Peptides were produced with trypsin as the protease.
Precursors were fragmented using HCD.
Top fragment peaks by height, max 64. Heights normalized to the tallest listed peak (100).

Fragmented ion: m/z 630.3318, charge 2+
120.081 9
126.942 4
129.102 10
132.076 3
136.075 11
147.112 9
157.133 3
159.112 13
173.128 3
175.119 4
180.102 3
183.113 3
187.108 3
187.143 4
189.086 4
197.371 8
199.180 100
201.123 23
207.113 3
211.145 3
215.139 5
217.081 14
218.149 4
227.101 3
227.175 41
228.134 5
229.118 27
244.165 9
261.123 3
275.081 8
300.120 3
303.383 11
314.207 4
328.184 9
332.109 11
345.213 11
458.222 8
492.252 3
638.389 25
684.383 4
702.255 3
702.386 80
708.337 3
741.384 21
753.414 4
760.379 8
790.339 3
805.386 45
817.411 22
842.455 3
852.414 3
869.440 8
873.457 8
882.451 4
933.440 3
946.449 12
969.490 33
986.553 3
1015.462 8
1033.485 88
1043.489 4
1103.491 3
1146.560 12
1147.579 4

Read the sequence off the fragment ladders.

Given a precursor m/z of 630.3318 and a charge of 2+, the neutral mass equals 1258.649 Da.

y ladder as read from the C-terminus, with water plus a proton (19.018) as the base:
y1 147.112: +128.094 = K
y2 244.165: +97.053 = P
y3 345.213: +101.048 = T
y4 492.252: +147.039 = M(+15.99)
y6 702.386: +210.134 = possibly L/I + P (order not shown)
y7 817.411: +115.025 = D
y8 946.449: +129.038 = E
y9 1033.485: +87.036 = S
y10 1146.560: +113.075 = L/I
Delta mass, final y ion to intact peptide (MH+): 113.10 = L/I

The b ladder begins at 1.007 (a proton) and is read from the N-terminus:
b2 227.175: +226.168 = possibly L/I + L/I
b3 314.207: +87.032 = S

Together the steps give LLSED[gap 210.134]M(ox)TPK, with each open stretch written as its mass. L stands for leucine or isoleucine, which have the same mass.

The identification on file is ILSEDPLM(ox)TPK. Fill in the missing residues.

210.134: PL, 210.137 by calculation
Calculated mass 1258.648 Da; observed 1258.649 Da.

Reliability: confident
Peak annotations:
147.112  y1
244.165  y2
345.213  y3
492.252  y4
702.386  y6
817.411  y7
946.449  y8
1033.485  y9
1146.560  y10
227.175  b2
314.207  b3
129.102  y1-H2O
328.184  y3-NH3
638.389  y6-CH4SO
882.451  y8-CH4SO
969.490  y9-CH4SO
199.180  a2
173.128  internal LS-CO
183.113  internal LS-H2O
189.086  internal SE-CO
201.123  internal LS
211.145  internal PL
217.081  internal SE
332.109  internal SED
Probably co-isolated: DLVQPSIDM(ox)AR (2+, m/z 630.82): y1 175.119, b2 229.118, y6 708.337, b7 753.414, y7 805.386, y8 933.440